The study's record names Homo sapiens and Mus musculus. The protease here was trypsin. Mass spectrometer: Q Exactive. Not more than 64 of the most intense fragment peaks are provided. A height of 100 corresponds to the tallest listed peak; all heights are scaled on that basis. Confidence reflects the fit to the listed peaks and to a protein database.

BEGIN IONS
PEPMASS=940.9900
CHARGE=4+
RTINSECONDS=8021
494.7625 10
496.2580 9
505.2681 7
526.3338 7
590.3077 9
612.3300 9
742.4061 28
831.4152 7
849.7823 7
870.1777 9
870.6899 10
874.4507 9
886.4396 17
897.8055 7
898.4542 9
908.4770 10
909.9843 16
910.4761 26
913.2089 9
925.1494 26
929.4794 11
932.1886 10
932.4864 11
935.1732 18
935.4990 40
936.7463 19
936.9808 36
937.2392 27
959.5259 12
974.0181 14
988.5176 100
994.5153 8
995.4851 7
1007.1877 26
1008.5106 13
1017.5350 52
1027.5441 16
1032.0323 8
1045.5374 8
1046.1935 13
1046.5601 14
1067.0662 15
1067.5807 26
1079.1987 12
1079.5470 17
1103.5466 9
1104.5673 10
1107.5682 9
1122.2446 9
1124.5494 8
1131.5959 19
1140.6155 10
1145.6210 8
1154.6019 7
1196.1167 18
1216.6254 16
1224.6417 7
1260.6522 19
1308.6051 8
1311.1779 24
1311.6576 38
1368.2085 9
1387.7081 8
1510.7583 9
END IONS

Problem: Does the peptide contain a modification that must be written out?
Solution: No, nothing to report.

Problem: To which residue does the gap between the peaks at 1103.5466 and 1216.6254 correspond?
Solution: The gap is 113.0788, which matches leucine or isoleucine (L/I), residue mass 113.0841.

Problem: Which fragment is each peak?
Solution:
y8²⁺	494.7625
b10-H2O²⁺	505.2681
b5	526.3338
y4	590.3077
b12-H2O²⁺	612.3300
b7	742.4061
y22³⁺	874.4507
b9-H2O	908.4770
y15²⁺	909.9843
b25³⁺	925.1494
prec-NH3⁴⁺	936.7463
y16²⁺	974.0181
y8	988.5176
y26³⁺	1007.1877
y17²⁺	1017.5350
b10	1027.5441
b19²⁺	1045.5374
y18²⁺	1067.0662
y28³⁺	1079.1987
y9	1103.5466
y19²⁺	1131.5959
b11	1140.6155
y20²⁺	1196.1167
y10	1216.6254
b12-NH3	1224.6417
y21²⁺	1260.6522
y22²⁺	1311.1779

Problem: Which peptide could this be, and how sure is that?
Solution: LGINKTDPSTLTEEEVSKFARLDIDPSTITWQR
P(correct): 0.99
Lower-ranked matches: none

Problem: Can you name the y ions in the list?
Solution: y4, y8, y9, y10, y15, y16, y17, y18, y19, y20, y21, y22, y26 and y28.

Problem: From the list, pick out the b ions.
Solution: b5, b7, b10, b11, b19 and b25.